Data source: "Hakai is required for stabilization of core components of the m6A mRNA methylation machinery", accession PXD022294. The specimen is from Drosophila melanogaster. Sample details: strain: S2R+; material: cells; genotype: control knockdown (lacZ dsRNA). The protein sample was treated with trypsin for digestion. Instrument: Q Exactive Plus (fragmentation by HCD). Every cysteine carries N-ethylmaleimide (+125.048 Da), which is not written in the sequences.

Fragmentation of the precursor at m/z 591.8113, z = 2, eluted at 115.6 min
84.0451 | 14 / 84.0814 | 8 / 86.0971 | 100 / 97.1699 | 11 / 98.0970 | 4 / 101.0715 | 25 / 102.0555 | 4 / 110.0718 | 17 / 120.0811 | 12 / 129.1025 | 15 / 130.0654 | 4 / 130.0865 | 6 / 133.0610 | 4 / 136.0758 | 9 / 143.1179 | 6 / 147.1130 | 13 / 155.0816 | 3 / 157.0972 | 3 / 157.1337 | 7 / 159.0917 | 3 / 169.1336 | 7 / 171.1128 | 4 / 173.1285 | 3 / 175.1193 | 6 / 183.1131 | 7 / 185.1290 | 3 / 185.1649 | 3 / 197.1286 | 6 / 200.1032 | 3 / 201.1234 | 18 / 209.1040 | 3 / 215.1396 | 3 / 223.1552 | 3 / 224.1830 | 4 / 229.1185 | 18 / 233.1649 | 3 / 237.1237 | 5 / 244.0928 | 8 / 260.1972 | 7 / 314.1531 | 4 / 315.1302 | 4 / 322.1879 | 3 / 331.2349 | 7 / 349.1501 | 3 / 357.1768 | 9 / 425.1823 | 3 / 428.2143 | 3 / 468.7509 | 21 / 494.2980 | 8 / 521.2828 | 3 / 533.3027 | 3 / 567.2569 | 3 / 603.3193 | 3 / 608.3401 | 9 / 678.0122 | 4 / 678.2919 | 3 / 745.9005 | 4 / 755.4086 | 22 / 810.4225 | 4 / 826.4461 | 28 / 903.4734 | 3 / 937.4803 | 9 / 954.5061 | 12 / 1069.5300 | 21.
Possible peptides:
  IDQAFNYALK, almost certain
PTMs: none
Molecular formula: C55H83N13O16
Precursor error: -0.0 ppm
Intensity explained: 70%
Backbone bonds with an ion: 9 of 9
Organism: Drosophila melanogaster
Order not shown by the fragments: none
Fragment annotation:
ion	m/z
y1	147.1130
y2	260.1972
y3	331.2349
y4	494.2980
y5	608.3401
y6	755.4086
y7	826.4461
y8	954.5061
y9	1069.5300
b2	229.1185
b3	357.1768
b4	428.2143
y1-H2O	129.1025
y1-NH3	130.0865
y8-NH3	937.4803
a2	201.1234
internal-AL-CO	157.1337
internal-AL	185.1290
internal-QA	200.1032
internal-DQ	244.0928
internal-DQA	315.1302
internal-NYA	349.1501
internal-FNY	425.1823
imm. Q-NH3	84.0451
imm. K-NH3	84.0814
imm. L/I	86.0971
imm. Q	101.0715
imm. F	120.0811
imm. Y	136.0758